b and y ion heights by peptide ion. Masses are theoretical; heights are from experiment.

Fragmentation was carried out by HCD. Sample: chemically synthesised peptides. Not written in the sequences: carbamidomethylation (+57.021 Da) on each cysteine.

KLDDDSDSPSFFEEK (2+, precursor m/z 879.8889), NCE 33
[147.113] 716 <y1>
[276.155] 700 <y2>
[357.213] 625 <b3>
[701.786] 151 <y12²⁺>
[789.326] 134 <b7>
[1402.564] 999 <y12>
[1483.622] 240 <b13>
[1612.665] 221 <b14>

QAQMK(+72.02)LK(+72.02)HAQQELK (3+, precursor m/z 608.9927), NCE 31
[147.113] 868 <y1>
[200.103] 458 <b2>
[259.153] 6 <y4²⁺>
[260.197] 430 <y2>
[328.162] 237 <b3>
[330.163] 47 <b5²⁺>
[389.239] 105 <y3>
[427.230] 385 <y7²⁺>
[459.202] 90 <b4>
[486.763] 89 <b7²⁺>
[517.298] 147 <y4>
[527.288] 465 <y8²⁺>
[555.292] 154 <b8²⁺>
[583.830] 609 <y9²⁺>
[645.357] 280 <y5>
[654.840] 12 <b10²⁺>
[659.318] 6 <b5>
[683.888] 999 <y10²⁺>
[716.394] 469 <y6>
[718.869] 46 <b11²⁺>
[749.408] 467 <y11²⁺>
[853.453] 603 <y7>
[972.518] 176 <b7>
[1053.569] 320 <y8>
[1166.653] 91 <y9>
[1308.673] 24 <b10>

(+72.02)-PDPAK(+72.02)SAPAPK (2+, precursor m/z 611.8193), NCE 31
[147.113] 186 <y1>
[170.081] 14 <b1>
[242.150] 30 <y5²⁺>
[244.166] 336 <y2>
[285.108] 610 <b2>
[315.203] 12 <y3>
[412.255] 207 <y4>
[421.243] 26 <y8²⁺>
[453.198] 70 <b4>
[469.769] 573 <y9²⁺>
[483.293] 85 <y5>
[490.240] 9 <b9²⁺>
[538.767] 16 <b10²⁺>
[570.325] 223 <y6>
[653.314] 33 <b5>
[740.346] 24 <b6>
[770.441] 146 <y7>
[841.478] 45 <y8>
[908.436] 2 <b8>
[938.531] 999 <y9>
[979.473] 68 <b9>
[1076.526] 11 <b10>

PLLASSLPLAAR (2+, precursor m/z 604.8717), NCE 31
[175.119] 678 <y1>
[211.144] 999 <b2>
[317.193] 31 <y3>
[324.228] 353 <b3>
[395.265] 144 <b4>
[430.277] 27 <y4>
[443.261] 4 <y9²⁺>
[482.297] 32 <b5>
[527.330] 358 <y5>
[569.329] 107 <b6>
[640.414] 96 <y6>
[682.413] 6 <b7>
[727.446] 219 <y7>
[814.478] 389 <y8>
[885.515] 821 <y9>
[998.599] 628 <y10>
[1111.683] 144 <y11>

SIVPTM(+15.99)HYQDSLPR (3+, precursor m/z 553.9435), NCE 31
[175.119] 315 <y1>
[201.123] 999 <b2>
[272.172] 144 <y2>
[300.192] 116 <b3>
[439.722] 13 <y7²⁺>
[472.288] 165 <y4>
[498.292] 22 <b5>
[508.251] 151 <y8²⁺>
[581.769] 12 <y9²⁺>
[587.315] 179 <y5>
[632.293] 157 <y10²⁺>
[645.328] 498 <b6>
[680.819] 573 <y11²⁺>
[715.373] 257 <y6>
[730.354] 300 <y12²⁺>
[878.437] 174 <y7>
[1015.496] 87 <y8>
[1162.531] 18 <y9>
[1263.579] 42 <y10>

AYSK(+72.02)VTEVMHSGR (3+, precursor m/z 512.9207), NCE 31
[175.119] 999 <y1>
[228.619] 139 <y4²⁺>
[232.140] 125 <y2>
[235.108] 552 <b2>
[294.140] 179 <y5²⁺>
[311.166] 17 <b5²⁺>
[319.172] 439 <y3>
[322.140] 210 <b3>
[343.674] 182 <y6²⁺>
[408.195] 146 <y7²⁺>
[456.231] 790 <y4>
[458.719] 352 <y8²⁺>
[475.745] 22 <b8²⁺>
[508.253] 485 <y9²⁺>
[587.272] 471 <y5>
[608.311] 214 <y10²⁺>
[651.827] 528 <y11²⁺>
[681.822] 48 <b12²⁺>
[686.340] 417 <y6>
[815.383] 325 <y7>
[851.415] 25 <b7>
[916.431] 766 <y8>
[1015.499] 542 <y9>
[1081.523] 11 <b9>

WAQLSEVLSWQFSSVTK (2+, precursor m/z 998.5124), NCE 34
[147.113] 228 <y1>
[248.160] 452 <y2>
[258.124] 539 <b2>
[347.229] 163 <y3>
[386.182] 999 <b3>
[434.261] 274 <y4>
[499.266] 179 <b4>
[521.293] 390 <y5>
[586.298] 32 <b5>
[668.361] 616 <y6>
[715.341] 77 <b6>
[796.420] 425 <y7>
[814.409] 97 <b7>
[982.499] 483 <y8>
[1069.531] 935 <y9>
[1182.615] 808 <y10>
[1281.684] 348 <y11>
[1410.726] 273 <y12>
[1497.758] 605 <y13>
[1610.842] 221 <y14>